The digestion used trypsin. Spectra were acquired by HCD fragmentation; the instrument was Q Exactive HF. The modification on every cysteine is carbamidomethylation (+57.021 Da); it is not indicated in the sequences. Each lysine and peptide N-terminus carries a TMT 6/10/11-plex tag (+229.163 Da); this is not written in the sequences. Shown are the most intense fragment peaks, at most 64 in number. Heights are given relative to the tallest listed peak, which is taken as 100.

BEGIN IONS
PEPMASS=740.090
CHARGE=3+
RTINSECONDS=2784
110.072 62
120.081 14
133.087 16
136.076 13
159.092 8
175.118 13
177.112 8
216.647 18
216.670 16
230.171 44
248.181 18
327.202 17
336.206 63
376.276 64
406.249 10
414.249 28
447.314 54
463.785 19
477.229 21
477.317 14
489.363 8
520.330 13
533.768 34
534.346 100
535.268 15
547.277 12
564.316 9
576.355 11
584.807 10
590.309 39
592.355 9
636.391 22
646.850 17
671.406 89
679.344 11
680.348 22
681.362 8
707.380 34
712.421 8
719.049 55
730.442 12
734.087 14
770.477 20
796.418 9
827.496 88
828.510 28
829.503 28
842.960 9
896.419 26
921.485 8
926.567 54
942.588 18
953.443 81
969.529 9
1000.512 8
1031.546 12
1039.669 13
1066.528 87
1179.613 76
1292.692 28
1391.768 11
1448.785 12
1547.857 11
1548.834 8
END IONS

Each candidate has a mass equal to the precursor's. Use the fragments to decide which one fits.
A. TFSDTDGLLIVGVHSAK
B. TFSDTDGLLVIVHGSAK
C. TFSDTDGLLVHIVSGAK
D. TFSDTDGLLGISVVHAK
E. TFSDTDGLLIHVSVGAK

A
Matched b and y ions by option: 21 for A, 13 for B, 8 for C, 8 for D and 11 for E.

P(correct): 0.99
What each peak is: 110.072 [immonium H] | 120.081 [immonium F] | 230.171 [intact tag] | 327.202 [y4-H2O++] | 336.206 [y4++] | 376.276 [y1] | 414.249 [y6++] | 447.314 [y2] | 463.785 [y7++] | 520.330 [y8++] | 534.346 [y3] | 671.406 [y4] | 680.348 [b4] | 734.087 [parent-H2O+++] | 770.477 [y5] | 827.496 [y6] | 842.960 [b14++] | 896.419 [b6] | 926.567 [y7] | 953.443 [b7] | 1066.528 [b8] | 1179.613 [b9] | 1292.692 [b10] | 1391.768 [b11] | 1448.785 [b12] | 1547.857 [b13]